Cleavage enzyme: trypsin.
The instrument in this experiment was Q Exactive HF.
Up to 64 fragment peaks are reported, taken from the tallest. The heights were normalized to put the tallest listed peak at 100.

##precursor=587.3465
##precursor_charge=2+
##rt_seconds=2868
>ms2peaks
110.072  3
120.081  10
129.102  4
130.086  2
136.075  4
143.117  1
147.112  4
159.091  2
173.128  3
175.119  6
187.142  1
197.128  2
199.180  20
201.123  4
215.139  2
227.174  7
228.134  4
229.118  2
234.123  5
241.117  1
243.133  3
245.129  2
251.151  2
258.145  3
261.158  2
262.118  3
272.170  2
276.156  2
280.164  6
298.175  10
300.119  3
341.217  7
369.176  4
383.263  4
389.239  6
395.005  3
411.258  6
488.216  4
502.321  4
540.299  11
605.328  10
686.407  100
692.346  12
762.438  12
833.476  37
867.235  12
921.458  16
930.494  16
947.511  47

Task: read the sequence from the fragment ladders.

The precursor sits at m/z 587.3465 with charge 2+, so the neutral mass is 1172.678 Da.

y ladder, starting at 19.018 for water plus a proton, read from the C-terminus:
y1 147.112: +128.094 = K
y2 276.156: +129.044 = E
y3 389.239: +113.083 = L/I
y4 502.321: +113.082 = L/I
y6 686.407: +184.086 = a gap (could be P + S, in either order)
y7 833.476: +147.069 = F
y8 947.511: +114.035 = N
Subtract the last y ion from the whole peptide (MH+): 226.17 = a mass that would fit L/I + L/I

Stepping through the b ions from the N-terminus, beginning from a proton (1.007):
b2 227.174: +226.167 = a mass that would fit L/I + L/I
b3 341.217: +114.043 = N

That gives [226.167 Da]NF[184.086 Da]LLEK; these steps do not settle the rest. Leu and Ile weigh the same, so both are written L.

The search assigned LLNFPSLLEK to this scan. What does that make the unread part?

226.167 = LL (calculated 226.168)
184.086 = PS (calculated 184.085)
The peptide's calculated mass is 1172.681 Da.

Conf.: 0.99
Assignments: {"686.407": "y6", "947.511": "y8", "833.476": "y7", "199.180": "a2", "930.494": "y8-17", "540.299": "int. PSLLE", "120.081": "imm F", "298.175": "int. PSL", "341.217": "b3", "227.174": "b2", "389.239": "y3", "280.164": "int. PSL-18", "411.258": "int. PSLL", "234.123": "int. NF-28", "228.134": "int. LN", "129.102": "y1-18", "502.321": "y4", "147.112": "y1", "201.123": "int. SL", "243.133": "int. LE", "262.118": "int. NF", "258.145": "y2-18", "173.128": "int. SL-28", "245.129": "int. FP", "130.086": "y1-17", "215.139": "int. LE-28", "276.156": "y2"}